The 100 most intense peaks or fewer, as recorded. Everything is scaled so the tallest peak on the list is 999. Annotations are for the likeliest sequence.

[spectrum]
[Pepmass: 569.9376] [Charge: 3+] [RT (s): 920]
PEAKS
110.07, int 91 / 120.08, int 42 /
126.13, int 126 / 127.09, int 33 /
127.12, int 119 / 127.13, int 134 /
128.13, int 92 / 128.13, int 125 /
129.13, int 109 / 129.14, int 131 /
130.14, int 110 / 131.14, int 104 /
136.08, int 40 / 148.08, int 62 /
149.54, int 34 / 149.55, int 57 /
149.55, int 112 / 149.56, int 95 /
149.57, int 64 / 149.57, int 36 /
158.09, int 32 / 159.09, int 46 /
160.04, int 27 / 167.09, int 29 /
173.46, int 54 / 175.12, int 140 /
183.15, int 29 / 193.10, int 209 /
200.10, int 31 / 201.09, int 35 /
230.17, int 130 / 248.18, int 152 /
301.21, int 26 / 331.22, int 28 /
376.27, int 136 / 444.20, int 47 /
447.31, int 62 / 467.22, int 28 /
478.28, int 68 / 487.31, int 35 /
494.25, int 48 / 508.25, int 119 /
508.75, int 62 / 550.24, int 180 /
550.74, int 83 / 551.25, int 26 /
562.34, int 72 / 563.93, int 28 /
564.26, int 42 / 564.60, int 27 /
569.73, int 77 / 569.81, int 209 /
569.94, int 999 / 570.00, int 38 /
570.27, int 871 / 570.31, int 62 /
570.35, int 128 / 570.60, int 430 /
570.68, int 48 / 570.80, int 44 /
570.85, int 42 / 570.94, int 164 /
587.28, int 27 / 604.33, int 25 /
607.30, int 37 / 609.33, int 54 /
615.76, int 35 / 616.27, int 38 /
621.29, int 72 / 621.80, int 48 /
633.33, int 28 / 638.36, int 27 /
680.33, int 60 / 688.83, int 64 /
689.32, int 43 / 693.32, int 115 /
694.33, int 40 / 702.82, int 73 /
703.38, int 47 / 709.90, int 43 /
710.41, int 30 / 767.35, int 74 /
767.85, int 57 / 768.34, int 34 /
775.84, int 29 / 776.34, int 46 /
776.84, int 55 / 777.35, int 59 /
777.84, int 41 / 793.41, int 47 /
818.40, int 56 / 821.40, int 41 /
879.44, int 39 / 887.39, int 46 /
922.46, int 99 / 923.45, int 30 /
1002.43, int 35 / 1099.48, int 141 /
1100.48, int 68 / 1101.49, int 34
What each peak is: y1 +R at 175.12, y3 +YE at 467.22, y5 +PE at 693.32, y6 +H(cam) at 887.39, y6²⁺ at 444.20, y7 +D at 1002.43, y8 +P at 1099.48, y8²⁺ at 550.24, y9²⁺ +M at 615.76, b1 +(tmt)-T at 331.22, b2 +F at 478.28, b3 +M at 609.33, b5 +PD at 821.40, b6²⁺ +H(cam) at 508.25, b8²⁺ +PE at 621.29, b9²⁺ +Y at 702.82, b10²⁺ +E at 767.35, y1-NH3 at 158.09, a5 at 793.41, precursor-H2O³⁺ at 563.93, precursor-NH3³⁺ at 564.26, precursor³⁺ at 569.94, H immonium at 110.07, F immonium at 120.08, Y immonium at 136.08, tag ion at 230.17, tag reporter at 126.13, tag reporter at 127.12, tag reporter at 127.13, tag reporter at 128.13, tag reporter at 128.13, tag reporter at 129.13, tag reporter at 129.14, tag reporter at 130.14, tag reporter at 131.14, b6²⁺ 13C at 508.75, y8²⁺ 13C at 550.74, y8²⁺ 13C2 at 551.25, precursor-NH3³⁺ 13C at 564.60, precursor³⁺ 13C at 570.27, precursor³⁺ 13C2 at 570.60, y9²⁺ 13C at 616.27, b8²⁺ 13C at 621.80, y5 13C at 694.33, b10²⁺ 13C at 767.85, y8 13C at 1100.48, y8 13C2 at 1101.49
Interpretation: (tmt)-TFMPDH(cam)PEYER (0.90)
Mods: a TMT 6/10/11-plex tag on the N-terminus and carbamidomethylation on H6; Elemental formula: C73[13C]4H111N18[15N]O23S; Share of listed intensity explained: 63%; Backbone bonds with an ion: 9 of 10; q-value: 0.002; Organism: Chaetomium thermophilum

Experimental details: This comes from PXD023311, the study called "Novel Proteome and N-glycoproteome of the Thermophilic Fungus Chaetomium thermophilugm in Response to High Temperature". The sample is from Thermochaetoides thermophila. Sample details: strain: CGMCC 3.17990; material: mycelium; medium: CCM medium; time: 3 days growth; temperature: 30, 50 and 55 °C mixed in one TMT set; fraction: 6. The peptides result from digestion with trypsin. For these measurements the instrument was Q Exactive Plus and fragmentation was done by HCD.